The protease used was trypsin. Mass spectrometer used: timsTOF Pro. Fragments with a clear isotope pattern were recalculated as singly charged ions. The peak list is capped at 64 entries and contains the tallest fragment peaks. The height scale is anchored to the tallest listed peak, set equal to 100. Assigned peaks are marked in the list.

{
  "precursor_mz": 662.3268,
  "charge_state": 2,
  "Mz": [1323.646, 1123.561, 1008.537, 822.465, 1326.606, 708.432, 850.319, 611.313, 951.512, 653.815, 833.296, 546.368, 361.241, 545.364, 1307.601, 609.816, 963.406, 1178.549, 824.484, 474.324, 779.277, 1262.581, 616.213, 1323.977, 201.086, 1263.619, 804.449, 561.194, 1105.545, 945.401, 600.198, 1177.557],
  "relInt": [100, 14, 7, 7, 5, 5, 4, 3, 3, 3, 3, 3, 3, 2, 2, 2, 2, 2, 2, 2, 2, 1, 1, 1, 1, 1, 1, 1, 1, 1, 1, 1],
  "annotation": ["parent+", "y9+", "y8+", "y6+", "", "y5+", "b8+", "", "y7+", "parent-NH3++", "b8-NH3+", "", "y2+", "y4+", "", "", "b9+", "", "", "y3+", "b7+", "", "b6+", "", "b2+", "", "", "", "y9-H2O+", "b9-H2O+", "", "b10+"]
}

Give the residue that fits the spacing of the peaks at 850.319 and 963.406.
Subtraction gives 113.087, which matches the residue mass of leucine or isoleucine (L/I) (113.084).

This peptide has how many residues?
Its length is 11 residues.

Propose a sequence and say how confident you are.
AEDGENYAIK(+86.04)K
Probability correct: 0.90
Competing matches: n/a

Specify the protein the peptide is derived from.
Tubulin-specific chaperone A (Tbca, P48428), residues 42 to 52.

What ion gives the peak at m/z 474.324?
The identity of the m/z 474.324 peak is y3+: the last 3 residues (IKK), charge 1+.

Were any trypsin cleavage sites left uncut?
No.

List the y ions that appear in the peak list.
y2, y3, y4, y5, y6, y7, y8 and y9.